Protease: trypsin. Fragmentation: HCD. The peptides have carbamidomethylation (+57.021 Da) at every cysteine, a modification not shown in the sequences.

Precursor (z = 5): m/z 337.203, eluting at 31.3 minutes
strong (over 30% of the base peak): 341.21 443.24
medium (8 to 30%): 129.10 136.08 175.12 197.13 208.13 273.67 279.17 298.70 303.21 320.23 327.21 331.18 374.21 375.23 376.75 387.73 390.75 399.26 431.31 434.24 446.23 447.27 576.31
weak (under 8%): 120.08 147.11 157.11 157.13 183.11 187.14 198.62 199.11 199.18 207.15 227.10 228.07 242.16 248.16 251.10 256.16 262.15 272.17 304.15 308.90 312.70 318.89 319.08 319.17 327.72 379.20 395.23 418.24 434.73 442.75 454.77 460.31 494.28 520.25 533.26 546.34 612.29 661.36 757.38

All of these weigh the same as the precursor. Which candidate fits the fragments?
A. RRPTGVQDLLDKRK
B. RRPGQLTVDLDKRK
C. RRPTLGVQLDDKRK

(C)
Matched b and y ion counts: 7 for A, 8 for B and 14 for C.

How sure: confident, 99%
What each peak is: 129.10 -> y1-H2O; 147.11 -> y1; 157.11 -> b2²⁺; 199.11 -> int PT; 256.16 -> b4²⁺; 273.67 -> y4²⁺; 303.21 -> y2; 312.70 -> b5²⁺; 331.18 -> y5²⁺; 341.21 -> b6²⁺; 387.73 -> y6²⁺; 390.75 -> b7²⁺; 431.31 -> y3; 442.75 -> y7-H2O²⁺; 443.24 -> y7-NH3²⁺; 454.77 -> b8²⁺; 494.28 -> b4-NH3; 546.34 -> y4; 661.36 -> y5